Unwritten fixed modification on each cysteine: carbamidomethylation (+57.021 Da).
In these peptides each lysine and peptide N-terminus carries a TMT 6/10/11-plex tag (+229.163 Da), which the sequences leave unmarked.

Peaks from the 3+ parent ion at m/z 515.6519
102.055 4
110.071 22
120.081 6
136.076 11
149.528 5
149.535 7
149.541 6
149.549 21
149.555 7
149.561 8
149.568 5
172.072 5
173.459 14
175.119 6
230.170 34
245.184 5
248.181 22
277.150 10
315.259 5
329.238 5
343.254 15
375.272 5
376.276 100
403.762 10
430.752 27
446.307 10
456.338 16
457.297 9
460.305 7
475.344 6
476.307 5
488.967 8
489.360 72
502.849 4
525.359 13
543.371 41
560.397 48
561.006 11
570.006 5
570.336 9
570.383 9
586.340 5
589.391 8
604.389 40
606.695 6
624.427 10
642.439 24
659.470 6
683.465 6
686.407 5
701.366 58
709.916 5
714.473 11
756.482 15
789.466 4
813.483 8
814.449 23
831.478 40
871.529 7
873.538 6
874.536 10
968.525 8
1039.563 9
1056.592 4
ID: ILSVNGQDLK
Conf.: secure, 99%
PTMs: only the fixed ones
Formula: C63[13C]8H123N15[15N]2O20
Monoisotopic mass: 1543.9339 Da
Error: -0.0 ppm
Explained intensity: 43%
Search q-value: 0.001
Protein match: Synaptojanin-2-binding protein (SYNJ2BP, P57105)
Position in protein: 65-74
Organism: Homo sapiens
Order not shown by the fragments: G6-Q7
Peak assignments:
102.055 4 ?
110.071 22 ?
120.081 6 ?
136.076 11 ?
149.528 5 ?
149.535 7 ?
149.541 6 ?
149.549 21 ?
149.555 7 ?
149.561 8 ?
149.568 5 ?
172.072 5 ?
173.459 14 ?
175.119 6 ?
230.170 34 whole tag
245.184 5 y2²⁺
248.181 22 ?
277.150 10 ?
315.259 5 a1
329.238 5 ?
343.254 15 b1
375.272 5 ?
376.276 100 y1
403.762 10 ?
430.752 27 ?
446.307 10 ?
456.338 16 b2
457.297 9 ?
460.305 7 ?
475.344 6 ?
476.307 5 ?
488.967 8 ?
489.360 72 y2
502.849 4 ?
525.359 13 b3-H2O
543.371 41 b3
560.397 48 ?
561.006 11 ?
570.006 5 ?
570.336 9 ?
570.383 9 ?
586.340 5 ?
589.391 8 ?
604.389 40 y3
606.695 6 ?
624.427 10 b4-H2O
642.439 24 b4
659.470 6 ?
683.465 6 ?
686.407 5 ?
701.366 58 ?
709.916 5 ?
714.473 11 ?
756.482 15 b5
789.466 4 y5
813.483 8 ?
814.449 23 ?
831.478 40 ?
871.529 7 ?
873.538 6 ?
874.536 10 ?
968.525 8 ?
1039.563 9 b8-NH3
1056.592 4 b8

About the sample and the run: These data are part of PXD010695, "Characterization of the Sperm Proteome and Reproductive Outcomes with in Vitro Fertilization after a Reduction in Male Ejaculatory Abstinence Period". The sample was obtained from Homo sapiens. Enzyme used for proteolysis: trypsin. Recorded with HCD fragmentation (instrument: Orbitrap Fusion).